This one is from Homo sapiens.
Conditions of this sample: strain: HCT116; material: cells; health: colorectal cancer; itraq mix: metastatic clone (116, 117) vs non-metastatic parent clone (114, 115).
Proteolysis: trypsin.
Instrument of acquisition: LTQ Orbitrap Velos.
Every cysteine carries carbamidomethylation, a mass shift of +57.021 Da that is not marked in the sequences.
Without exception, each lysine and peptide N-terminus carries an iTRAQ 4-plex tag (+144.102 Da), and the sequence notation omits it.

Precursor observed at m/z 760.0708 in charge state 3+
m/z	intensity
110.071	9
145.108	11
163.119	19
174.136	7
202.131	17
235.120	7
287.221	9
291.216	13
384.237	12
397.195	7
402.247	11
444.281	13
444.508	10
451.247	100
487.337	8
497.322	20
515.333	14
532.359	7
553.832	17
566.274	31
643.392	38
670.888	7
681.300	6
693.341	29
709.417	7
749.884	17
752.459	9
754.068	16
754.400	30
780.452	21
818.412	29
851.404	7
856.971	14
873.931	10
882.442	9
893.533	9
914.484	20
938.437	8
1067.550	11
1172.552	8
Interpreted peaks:
291.22 y1
451.25 y2
566.27 y3
681.30 y4
851.40 y6
938.44 y7
1172.55 y9
693.34 y11 2+
749.88 y12 2+
818.41 y13 2+
882.44 y14 2+
202.13 b1
402.25 b3
515.33 b4
643.39 b5
780.45 b6
893.53 b7
553.83 b9 2+
670.89 b11 2+
856.97 b15 2+
914.48 b16 2+
873.93 y14-NH3 2+
384.24 b3-H2O
497.32 b4-H2O
174.14 a1
287.22 a2
487.34 a4
752.46 a6
754.07 precursor-H2O 3+
754.40 precursor-NH3 3+
235.12 internal-PH
110.07 Imm-H
145.11 intact tag
Best match: GLSLQHIGRPHSGIDDCK (firm, 99%)
Theoretical neutral mass: 2277.1892 Da; Precursor mass error: +0.6 ppm; Bonds covered: 13 of 17; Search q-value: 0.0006; Source protein: ERI1 exoribonuclease 3 (ERI3, O43414); Residues: 297-314; Organism: Homo sapiens; Neutral mass: 2277.191 Da; Residues whose order the peaks leave open: L2-S3, G8-R9, P10-H11, G13-I14